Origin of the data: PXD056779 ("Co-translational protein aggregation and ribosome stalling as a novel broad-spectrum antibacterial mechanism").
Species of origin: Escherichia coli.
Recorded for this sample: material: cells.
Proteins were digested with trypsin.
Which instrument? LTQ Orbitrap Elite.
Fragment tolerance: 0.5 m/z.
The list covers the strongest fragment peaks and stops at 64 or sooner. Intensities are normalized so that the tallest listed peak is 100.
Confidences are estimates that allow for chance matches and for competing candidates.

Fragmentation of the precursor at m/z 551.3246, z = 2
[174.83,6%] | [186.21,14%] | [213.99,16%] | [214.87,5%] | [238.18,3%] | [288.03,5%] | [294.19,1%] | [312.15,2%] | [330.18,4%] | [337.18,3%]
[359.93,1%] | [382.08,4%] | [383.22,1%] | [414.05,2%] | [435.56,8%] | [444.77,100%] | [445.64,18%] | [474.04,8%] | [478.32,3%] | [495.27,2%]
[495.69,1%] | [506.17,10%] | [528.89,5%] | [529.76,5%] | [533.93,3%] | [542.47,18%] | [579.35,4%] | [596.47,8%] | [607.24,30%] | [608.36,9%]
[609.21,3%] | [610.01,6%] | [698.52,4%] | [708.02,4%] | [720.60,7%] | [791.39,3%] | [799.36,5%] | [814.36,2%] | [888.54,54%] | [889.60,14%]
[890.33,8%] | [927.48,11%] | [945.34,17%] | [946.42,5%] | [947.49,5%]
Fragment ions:
mz,ion
174.83,y1 +R
288.03,y2 +L
506.17,y4 +FA
607.24,y5 +T
791.39,y7 +AL
888.54,y8 +P
444.77,y8^2
945.34,y9 +G
213.99,b2 +(cam)-VG
382.08,b4 +PA
495.27,b5 +L
596.47,b6 +T
814.36,b8 +FA
927.48,b9 +L
186.21,a2
542.47,prec-H2O^2
383.22,b4 iso1
608.36,y5 iso1
889.60,y8 iso1
946.42,y9 iso1
Assignment: (cam)-VGPALTFALR
Certainty: moderate, 80%
Other candidates: none
Precursor neutral mass: 1100.635 Da